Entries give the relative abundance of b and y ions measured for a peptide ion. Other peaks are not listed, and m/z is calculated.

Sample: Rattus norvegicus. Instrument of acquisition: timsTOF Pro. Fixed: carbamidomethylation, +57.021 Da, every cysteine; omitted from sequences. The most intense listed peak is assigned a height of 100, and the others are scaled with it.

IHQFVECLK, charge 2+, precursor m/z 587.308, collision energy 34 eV
251.150 100 b2
260.197 23 y2
379.209 62 b3
420.228 44 y3
526.277 32 b4
549.270 24 y4
625.346 18 b5
648.339 71 y5
754.388 34 b6
795.407 58 y6
914.419 6 b7
923.466 60 y7
1027.503 19 b8
1060.524 25 y8

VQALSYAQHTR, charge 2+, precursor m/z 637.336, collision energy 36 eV
228.134 31 b2
276.167 26 y2
299.171 100 b3
412.255 24 b4
413.226 26 y3
499.287 22 b5
541.284 24 y4
612.321 33 y5
733.388 23 b7
775.385 40 y6
861.446 24 b8
862.417 26 y7
975.501 17 y8
1046.538 32 y9
1099.553 9 b10
1174.596 9 y10

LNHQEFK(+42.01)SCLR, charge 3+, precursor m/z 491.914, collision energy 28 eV
288.203 20 y2
365.193 66 b3
426.723 29 y6²⁺
448.234 40 y3
470.238 47 b7²⁺
493.252 27 b4
535.266 100 y4
622.294 59 b5
623.803 42 y9²⁺
680.825 35 y10²⁺
705.371 66 y5
769.363 36 b6
852.440 22 y6
939.468 18 b7
981.482 26 y7
1109.541 25 y8

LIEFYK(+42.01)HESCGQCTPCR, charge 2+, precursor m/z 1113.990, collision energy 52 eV
335.150 49 y2
356.218 77 b3
432.202 100 y3
503.286 75 b4
533.250 92 y4
666.350 61 b5
693.281 66 y5
821.339 59 y6
836.455 41 b6
878.361 21 y7
973.514 44 b7
1038.391 10 y8
1102.557 58 b8
1125.423 48 y9
1189.589 21 b9
1254.466 61 y10
1349.620 21 b10
1391.525 93 y11
1534.699 68 b12
1561.630 35 y12